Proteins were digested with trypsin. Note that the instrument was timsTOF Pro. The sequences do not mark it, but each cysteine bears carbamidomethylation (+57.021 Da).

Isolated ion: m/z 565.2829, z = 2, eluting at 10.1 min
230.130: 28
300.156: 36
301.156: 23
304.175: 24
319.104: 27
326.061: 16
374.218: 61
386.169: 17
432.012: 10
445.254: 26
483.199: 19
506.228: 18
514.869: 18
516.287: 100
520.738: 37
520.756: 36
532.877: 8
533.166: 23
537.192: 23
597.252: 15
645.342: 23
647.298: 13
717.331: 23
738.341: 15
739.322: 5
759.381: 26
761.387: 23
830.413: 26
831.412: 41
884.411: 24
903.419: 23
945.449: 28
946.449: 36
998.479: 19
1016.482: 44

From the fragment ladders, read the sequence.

A precursor at m/z 565.2829 with charge 2+ means a neutral mass of 1128.551 Da.

y fragments, read from the C-terminus, starting with one water and one proton (19.018):
y(n) 374.218: +355.200 = an unread stretch
y(n) 445.254: +71.036 = A
y(n) 516.287: +71.033 = A
y(n) 645.342: +129.055 = E
y(n) 759.381: +114.039 = N
y(n) 830.413: +71.032 = A
y(n) 945.449: +115.036 = D
y(n) 1016.482: +71.033 = A
Last y ion to whole peptide (MH+): 113.08 = L/I

What the steps support is LADANEAA[gap 355.200]; they leave the rest open. Mass does not tell L from I, so L stands for either.

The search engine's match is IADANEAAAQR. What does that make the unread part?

355.200 Da is AQR, whose residues add up to 355.197.
Its calculated mass is 1128.552 Da, and the precursor gives 1128.551.

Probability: 0.99
Interpreted peaks: 300.156: b3 | 374.218: y3 | 386.169: ANEA internal | 445.254: y4 | 516.287: y5 | 597.252: b6-NH3 | 645.342: y6 | 738.341: b8-H2O | 739.322: b8-NH3 | 759.381: y7 | 830.413: y8 | 945.449: y9 | 998.479: y10-H2O | 1016.482: y10